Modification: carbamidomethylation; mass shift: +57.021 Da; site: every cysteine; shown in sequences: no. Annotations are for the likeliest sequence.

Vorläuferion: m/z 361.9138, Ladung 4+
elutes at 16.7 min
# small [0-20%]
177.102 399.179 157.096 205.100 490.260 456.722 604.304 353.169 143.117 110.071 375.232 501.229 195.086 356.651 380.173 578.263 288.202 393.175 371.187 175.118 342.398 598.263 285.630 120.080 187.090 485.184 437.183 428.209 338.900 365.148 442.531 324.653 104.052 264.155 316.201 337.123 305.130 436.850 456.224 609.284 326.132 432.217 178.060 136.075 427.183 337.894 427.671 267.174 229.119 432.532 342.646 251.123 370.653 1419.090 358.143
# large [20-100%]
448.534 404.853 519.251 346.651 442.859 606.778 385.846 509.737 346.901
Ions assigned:
mz,ion
104.052,M immonium
110.071,H immonium
136.075,Y immonium
175.118,y1
195.086,int. GH
205.100,a2
288.202,y2
371.187,y6++
375.232,y3
385.846,y9+++
404.853,y10+++
428.209,y7++
448.534,y11+++
490.260,y4
501.229,y8-NH3++
509.737,y8++
578.263,y9++
598.263,y10-NH3++
604.304,y5
606.778,y10++
Rank 1: TMGHYNHNDSLR, 0.99
Mods: none
Formula: C59H89N21O20S
Calculated mass: 1443.6313 Da
Precursor mass error: -3.6 ppm
Matched intensity: 49%
Bonds covered: 11 of 11
Neutral mass: 1443.626 Da

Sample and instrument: Sample details: run type: standard. Peptides were fragmented with HCD. Source: synthetic peptides.